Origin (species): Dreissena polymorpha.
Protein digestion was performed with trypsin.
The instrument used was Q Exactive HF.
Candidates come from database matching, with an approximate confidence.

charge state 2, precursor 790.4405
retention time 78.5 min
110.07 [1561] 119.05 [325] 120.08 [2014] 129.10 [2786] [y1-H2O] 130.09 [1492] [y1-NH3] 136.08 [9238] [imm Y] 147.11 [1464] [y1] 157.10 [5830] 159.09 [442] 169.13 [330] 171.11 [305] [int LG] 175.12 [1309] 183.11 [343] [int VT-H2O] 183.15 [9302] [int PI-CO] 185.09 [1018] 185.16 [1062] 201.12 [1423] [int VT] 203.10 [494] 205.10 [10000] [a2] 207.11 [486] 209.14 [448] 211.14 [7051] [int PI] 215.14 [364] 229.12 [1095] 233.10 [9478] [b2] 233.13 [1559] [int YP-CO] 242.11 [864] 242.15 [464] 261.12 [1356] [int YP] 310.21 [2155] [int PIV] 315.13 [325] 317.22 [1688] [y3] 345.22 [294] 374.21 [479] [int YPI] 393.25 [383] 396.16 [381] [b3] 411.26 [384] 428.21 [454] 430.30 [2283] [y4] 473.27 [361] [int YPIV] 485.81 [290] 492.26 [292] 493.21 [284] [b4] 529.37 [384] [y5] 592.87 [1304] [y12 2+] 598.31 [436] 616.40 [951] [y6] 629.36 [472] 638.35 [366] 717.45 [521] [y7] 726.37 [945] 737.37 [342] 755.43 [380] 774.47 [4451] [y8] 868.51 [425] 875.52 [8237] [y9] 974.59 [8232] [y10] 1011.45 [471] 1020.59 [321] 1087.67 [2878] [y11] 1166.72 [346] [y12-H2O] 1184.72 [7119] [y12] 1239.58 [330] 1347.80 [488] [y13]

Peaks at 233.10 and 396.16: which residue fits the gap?
The spacing comes out at 163.06. That corresponds to tyrosine (Y), residue mass 163.06.

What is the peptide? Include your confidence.
TMYPIVTGTSVLGLK
Confidence: secure

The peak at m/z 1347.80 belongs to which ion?
The peak at m/z 1347.80 is assigned to y13, which represents the last 13 residues (YPIVTGTSVLGLK), charge 1+.